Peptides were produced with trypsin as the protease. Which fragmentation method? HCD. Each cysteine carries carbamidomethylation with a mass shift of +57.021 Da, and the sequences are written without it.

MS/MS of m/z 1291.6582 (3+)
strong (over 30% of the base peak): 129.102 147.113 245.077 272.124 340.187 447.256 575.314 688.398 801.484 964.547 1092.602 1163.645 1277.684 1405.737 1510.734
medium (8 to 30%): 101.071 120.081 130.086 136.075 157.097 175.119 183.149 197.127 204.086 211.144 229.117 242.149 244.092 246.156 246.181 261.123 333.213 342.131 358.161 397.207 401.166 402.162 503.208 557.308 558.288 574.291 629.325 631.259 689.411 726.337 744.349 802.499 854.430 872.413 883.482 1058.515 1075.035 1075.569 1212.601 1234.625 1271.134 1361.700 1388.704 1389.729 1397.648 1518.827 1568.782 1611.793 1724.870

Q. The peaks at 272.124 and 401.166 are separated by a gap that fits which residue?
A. The peaks are 129.042 apart, matching glutamate (E) with residue mass 129.043.

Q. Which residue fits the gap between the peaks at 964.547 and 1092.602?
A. The residue matching the gap of 128.055 is glutamine (Q), residue mass 128.059.

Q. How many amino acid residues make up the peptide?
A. 34 residues.

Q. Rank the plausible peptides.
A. [+43.0058]-IDEPLEGSEDRIITITGTQDQIQNAQYLLQNSVK
Confidence: 0.99
Runners-up: none close

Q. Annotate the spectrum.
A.
101.071,immonium Q
129.102,a1+
130.086,y1-NH3+
136.075,immonium Y
147.113,y1+
157.097,b1+
183.149,internal PL-CO
211.144,internal PL
242.149,internal QI
244.092,internal QD
245.077,internal DE
246.181,y2+
272.124,b2+
333.213,y3+
340.187,internal EPL
342.131,internal DEP
397.207,internal PLEG
401.166,b3+
402.162,internal GTQD
447.256,y4+
557.308,y5-H2O+
558.288,y5-NH3+
575.314,y5+
688.398,y6+
801.484,y7+
854.430,b15-NH3++
964.547,y8+
1075.569,y9-NH3+
1092.602,y9+
1163.645,y10+
1277.684,y11+
1388.704,y12-NH3+
1397.648,b12+
1405.737,y12+
1510.734,b13+
1518.827,y13+
1611.793,b14+
1724.870,b15+

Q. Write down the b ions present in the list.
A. b1, b2, b3, b12, b13, b14 and b15.

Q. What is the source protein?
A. Heterogeneous nuclear ribonucleoprotein K (HNRNPK, P61978), residues 423 to 456.

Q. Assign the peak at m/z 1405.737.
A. m/z 1405.737 represents y12+, namely the last 12 residues (QNAQYLLQNSVK), charge 1+.